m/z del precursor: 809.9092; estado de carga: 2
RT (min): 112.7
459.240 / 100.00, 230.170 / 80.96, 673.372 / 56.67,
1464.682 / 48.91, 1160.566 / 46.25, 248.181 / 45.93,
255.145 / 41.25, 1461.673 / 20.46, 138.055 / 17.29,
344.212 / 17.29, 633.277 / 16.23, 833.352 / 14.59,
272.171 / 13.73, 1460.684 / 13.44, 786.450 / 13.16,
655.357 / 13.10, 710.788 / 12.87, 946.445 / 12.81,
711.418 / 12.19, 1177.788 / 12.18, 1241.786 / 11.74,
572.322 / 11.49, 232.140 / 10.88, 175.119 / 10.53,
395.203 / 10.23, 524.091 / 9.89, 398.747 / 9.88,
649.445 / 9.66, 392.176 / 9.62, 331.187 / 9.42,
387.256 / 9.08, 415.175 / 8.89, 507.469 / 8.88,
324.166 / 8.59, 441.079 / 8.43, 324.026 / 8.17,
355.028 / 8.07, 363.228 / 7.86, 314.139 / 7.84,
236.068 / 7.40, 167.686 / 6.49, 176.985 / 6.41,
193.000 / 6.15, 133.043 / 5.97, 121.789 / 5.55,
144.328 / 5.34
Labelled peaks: 133.043 = immonium C(cam); 175.119 = y1; 230.170 = whole tag; 255.145 = y2-NH3; 272.171 = y2; 344.212 = b1; 415.175 = y3-NH3; 459.240 = b2; 572.322 = b3; 633.277 = y5; 655.357 = b4-H2O; 673.372 = b4; 786.450 = b5; 833.352 = y7; 946.445 = y8; 1160.566 = y10
Best candidate: [+229.1629]-NDLTIAESNC[+57.0215]PR
Assignment confidence: 0.99
Formula: C63[13C]4H112N19[15N]O24S | Theoretical neutral mass: 1617.7984 Da | Error: +3.4 ppm | Explained intensity: 56% | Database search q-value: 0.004 | From protein: Collagen alpha-3(VI) chain (COL6A3, P12111) | Protein's organism: Homo sapiens | Termini: one end was not made by the enzyme | Order not shown by the fragments: A6-E7, S8-C10

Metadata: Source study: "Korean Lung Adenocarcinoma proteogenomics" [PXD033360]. The biological material was derived from Homo sapiens. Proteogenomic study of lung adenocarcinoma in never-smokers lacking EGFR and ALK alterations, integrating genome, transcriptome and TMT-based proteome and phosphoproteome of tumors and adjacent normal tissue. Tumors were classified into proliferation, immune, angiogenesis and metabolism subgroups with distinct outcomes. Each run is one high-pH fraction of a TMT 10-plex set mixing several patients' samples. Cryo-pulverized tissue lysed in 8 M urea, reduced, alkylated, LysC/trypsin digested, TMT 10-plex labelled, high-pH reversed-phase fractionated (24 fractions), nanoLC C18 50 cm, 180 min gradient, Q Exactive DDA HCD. Experimental condition: material: lung tissue; clinical group: never-smoker lung adenocarcinoma without EGFR or ALK alteration; extract: tryptic peptides, high-pH reversed-phase fraction, global proteome; fraction: 19. The enzyme used for digestion was trypsin. Instrument and fragmentation method: Q Exactive, HCD.